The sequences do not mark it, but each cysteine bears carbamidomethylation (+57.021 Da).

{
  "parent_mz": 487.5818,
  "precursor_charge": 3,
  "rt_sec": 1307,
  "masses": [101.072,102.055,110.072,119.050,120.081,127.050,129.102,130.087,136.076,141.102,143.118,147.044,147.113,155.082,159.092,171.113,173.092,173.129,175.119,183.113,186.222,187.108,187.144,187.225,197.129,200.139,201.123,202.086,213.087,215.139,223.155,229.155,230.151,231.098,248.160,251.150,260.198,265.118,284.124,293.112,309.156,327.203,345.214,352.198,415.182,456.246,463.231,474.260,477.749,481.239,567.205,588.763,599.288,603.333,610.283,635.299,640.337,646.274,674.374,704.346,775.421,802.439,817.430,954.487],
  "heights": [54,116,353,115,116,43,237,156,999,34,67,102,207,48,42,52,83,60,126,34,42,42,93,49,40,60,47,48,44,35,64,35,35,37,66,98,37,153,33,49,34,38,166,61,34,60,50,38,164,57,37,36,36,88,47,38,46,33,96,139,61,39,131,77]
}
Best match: YETIHLTEEPTK, near certain
Modified residues: none
Formula: C65H101N15O23
Theoretical neutral mass: 1459.7195 Da
Explained intensity: 64%
Bonds covered: 8 of 11
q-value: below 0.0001
Protein match: Activity-dependent neuroprotector homeobox protein (ADNP, Q9H2P0)
Organism: Homo sapiens
Observed mass: 1459.724 Da
Stretches of unproven order: Y1-E2, T3-I4, T7-E8
Explained peaks: 102.055 [immonium E] | 110.072 [immonium H] | 129.102 [y1-H2O] | 130.087 [y1-NH3] | 136.076 [immonium Y] | 147.113 [y1] | 187.144 [internal TI-CO] | 197.129 [internal TI-H2O] | 213.087 [internal ET-H2O] | 215.139 [internal TI] | 223.155 [internal IH-CO] | 230.151 [y2-H2O] | 231.098 [internal ET] | 248.160 [y2] | 251.150 [internal IH] | 265.118 [a2] | 293.112 [b2] | 327.203 [y3-H2O] | 345.214 [y3] | 352.198 [internal TIH] | 456.246 [y4-H2O] | 474.260 [y4] | 477.749 [y8++] | 481.239 [internal ETIH] | 704.346 [y6] | 817.430 [y7] | 954.487 [y8]

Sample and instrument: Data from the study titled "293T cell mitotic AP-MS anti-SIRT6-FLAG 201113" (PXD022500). The sample derives from Homo sapiens. Recorded for this sample: strain: HEK293T; material: cells; treatment: paclitaxel (mitotic arrest); time: mitosis; medium: DMEM with 10% fetal bovine serum; extract: anti-FLAG immunoprecipitation, in-gel digest. Digested with trypsin. Fragmentation: HCD; instrument: Q Exactive HF.